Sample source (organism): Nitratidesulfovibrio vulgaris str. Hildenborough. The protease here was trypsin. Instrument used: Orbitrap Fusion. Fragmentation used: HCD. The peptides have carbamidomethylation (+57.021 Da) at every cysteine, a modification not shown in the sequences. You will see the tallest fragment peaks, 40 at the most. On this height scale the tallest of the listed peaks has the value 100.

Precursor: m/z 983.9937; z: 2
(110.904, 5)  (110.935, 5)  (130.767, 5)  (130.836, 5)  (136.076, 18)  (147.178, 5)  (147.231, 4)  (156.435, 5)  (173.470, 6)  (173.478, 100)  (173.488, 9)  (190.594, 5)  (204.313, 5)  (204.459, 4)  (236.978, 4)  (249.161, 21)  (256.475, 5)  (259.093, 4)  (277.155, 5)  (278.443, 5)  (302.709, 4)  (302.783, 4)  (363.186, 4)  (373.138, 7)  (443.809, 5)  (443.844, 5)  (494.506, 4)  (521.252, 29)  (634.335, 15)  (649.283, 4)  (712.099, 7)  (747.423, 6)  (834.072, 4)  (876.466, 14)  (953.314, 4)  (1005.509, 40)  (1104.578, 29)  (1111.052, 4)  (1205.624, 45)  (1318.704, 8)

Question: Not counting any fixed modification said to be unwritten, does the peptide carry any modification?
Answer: No modification to report.

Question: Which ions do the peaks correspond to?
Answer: 1205.624 = y10, 1005.509 = y8, 1104.578 = y9, 521.252 = y4, 249.161 = a2, 136.076 = imm. Y, 634.335 = y5, 876.466 = y7, 1318.704 = y11, 373.138 = int(GGEE), 747.423 = y6, 277.155 = b2, 259.093 = int(EE), 649.283 = b6

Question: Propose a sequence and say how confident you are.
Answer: YLGGEELTVEEIISCVR (confidence 0.99)

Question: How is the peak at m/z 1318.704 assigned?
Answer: At m/z 1318.704 the ion is y11, which denotes the last 11 residues (LTVEEIISCVR), charge 1+.

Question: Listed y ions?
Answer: y4, y5, y6, y7, y8, y9, y10 and y11.